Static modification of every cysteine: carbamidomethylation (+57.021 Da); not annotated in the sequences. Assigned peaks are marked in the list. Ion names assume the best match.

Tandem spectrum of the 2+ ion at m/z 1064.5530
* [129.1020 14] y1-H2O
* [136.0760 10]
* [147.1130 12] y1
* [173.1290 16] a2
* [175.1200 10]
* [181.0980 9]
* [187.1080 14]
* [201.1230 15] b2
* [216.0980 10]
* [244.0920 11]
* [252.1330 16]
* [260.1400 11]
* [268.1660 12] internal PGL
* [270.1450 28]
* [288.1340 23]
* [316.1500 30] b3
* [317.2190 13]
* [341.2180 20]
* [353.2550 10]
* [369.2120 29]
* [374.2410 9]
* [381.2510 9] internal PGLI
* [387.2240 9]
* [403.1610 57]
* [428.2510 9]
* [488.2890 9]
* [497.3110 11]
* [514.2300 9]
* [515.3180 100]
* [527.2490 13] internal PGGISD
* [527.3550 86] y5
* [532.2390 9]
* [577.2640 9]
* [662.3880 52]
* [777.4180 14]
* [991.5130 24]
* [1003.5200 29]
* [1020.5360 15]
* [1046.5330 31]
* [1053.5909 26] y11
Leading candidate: TVDVNTGSLSTPGGISDPGLIK, probability 60%
Observed mass: 2127.091 Da

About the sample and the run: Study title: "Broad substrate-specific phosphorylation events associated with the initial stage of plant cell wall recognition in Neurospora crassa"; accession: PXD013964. The sample was taken from Neurospora crassa. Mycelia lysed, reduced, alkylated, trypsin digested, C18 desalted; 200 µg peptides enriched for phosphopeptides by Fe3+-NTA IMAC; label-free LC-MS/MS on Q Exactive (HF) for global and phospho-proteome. Sample details: strain: FGSC 2489; genotype: wild type; medium: Vogel's salts, pre-grown on 2% sucrose; treatment: glucomannodextrins; dose: 2 mM; time: 2 minute. The proteins underwent trypsin digestion.